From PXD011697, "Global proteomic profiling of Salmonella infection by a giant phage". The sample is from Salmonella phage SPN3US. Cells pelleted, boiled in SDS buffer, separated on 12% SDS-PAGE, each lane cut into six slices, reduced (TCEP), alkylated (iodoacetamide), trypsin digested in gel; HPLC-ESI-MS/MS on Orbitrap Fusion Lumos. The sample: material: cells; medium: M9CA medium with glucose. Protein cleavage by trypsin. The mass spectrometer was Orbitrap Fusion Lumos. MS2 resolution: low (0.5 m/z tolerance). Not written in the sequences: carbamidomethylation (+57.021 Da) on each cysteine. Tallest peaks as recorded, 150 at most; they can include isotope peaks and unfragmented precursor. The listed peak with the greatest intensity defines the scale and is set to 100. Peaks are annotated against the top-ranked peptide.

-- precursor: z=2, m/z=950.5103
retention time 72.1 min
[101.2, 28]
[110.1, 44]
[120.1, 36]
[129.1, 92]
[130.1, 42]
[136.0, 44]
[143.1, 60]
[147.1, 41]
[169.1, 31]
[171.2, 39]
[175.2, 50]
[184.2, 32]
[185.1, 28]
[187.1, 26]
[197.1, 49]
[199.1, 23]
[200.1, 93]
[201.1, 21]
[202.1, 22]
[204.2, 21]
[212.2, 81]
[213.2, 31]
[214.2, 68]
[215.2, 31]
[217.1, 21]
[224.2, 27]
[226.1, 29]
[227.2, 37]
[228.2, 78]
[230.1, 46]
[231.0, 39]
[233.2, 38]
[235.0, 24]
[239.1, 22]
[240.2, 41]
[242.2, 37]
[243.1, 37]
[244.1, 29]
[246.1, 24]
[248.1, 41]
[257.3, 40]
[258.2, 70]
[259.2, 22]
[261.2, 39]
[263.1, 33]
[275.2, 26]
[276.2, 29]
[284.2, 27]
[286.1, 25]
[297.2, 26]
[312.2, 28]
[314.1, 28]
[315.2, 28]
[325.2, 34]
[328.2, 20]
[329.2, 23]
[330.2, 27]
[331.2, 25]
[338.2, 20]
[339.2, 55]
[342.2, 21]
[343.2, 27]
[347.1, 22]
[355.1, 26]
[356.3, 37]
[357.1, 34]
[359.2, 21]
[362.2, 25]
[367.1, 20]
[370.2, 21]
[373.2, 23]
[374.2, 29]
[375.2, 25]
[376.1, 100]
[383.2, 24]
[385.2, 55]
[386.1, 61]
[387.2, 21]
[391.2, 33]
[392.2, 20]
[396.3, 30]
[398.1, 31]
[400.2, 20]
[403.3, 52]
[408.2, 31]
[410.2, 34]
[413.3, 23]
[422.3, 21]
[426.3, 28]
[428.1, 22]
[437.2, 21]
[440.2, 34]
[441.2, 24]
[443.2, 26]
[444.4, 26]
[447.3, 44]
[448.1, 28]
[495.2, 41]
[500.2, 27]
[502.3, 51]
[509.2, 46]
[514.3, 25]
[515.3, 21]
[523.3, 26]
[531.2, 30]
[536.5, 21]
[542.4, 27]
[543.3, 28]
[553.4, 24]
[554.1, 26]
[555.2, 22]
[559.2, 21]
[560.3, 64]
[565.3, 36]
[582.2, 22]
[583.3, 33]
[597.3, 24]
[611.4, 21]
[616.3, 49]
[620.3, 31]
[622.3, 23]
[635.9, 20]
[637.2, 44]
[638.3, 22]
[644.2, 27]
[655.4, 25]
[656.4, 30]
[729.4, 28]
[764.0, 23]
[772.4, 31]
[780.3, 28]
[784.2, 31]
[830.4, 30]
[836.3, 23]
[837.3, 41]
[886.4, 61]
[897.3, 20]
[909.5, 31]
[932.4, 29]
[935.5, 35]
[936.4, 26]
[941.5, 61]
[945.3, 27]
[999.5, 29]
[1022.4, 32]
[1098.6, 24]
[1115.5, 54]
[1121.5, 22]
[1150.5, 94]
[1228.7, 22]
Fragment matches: y1 at 147.1; y2 at 275.2; y3 at 403.3; y4 at 502.3; y5 at 616.3; y6 at 729.4; y7 at 830.4; y8 at 945.3; y10 at 1115.5; y11 at 1228.7; b2 at 242.2; b3 at 356.3; b4 at 443.2; y1-H2O at 129.1; y3-H2O at 385.2; b2-H2O at 224.2; b3-H2O at 338.2; b4-NH3 at 426.3; b5-H2O at 553.4; b5-NH3 at 554.1; b6-NH3 at 655.4; a1 at 101.2; a2 at 214.2; a3 at 328.2; a5 at 543.3; p-H2O++ at 941.5
Putative peptide: QINSQTLGLDTLNVQQK
Probability correct: 0.99
Could also be: -
Modified residues: none
Chemical formula: C80H138N24O29
Calculated monoisotopic mass: 1899.0062 Da
Mass error: -0.1 ppm
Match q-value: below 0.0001
Neutral mass: 1899.006 Da